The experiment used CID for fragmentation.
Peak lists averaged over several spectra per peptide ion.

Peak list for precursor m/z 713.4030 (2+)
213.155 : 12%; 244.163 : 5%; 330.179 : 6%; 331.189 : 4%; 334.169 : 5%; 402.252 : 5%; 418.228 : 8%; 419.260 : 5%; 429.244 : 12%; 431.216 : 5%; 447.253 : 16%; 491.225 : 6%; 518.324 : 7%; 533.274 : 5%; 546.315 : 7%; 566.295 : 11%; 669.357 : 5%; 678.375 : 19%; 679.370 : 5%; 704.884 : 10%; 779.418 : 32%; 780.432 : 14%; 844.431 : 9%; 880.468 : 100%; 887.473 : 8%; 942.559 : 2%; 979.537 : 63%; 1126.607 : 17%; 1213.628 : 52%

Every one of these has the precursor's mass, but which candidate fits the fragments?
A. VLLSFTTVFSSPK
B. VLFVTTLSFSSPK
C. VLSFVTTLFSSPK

Chosen: C (VLSFVTTLFSSPK).

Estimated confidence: very strong, 99%
What each peak is: y8 880.468 | y9 979.537 | y11 1213.628 | y7 779.418 | y6 678.375 | y10 1126.607 | b4 447.253 | y7 iso1 780.432 | b2 213.155 | b4-H2O 429.244 | precursor-NH3++ 704.884 | y4 418.228 | a5 518.324 | b5 546.315 | y2 244.163 | int(SFV) 334.169 | a4 419.260 | y6 iso1 679.370 | y3 331.189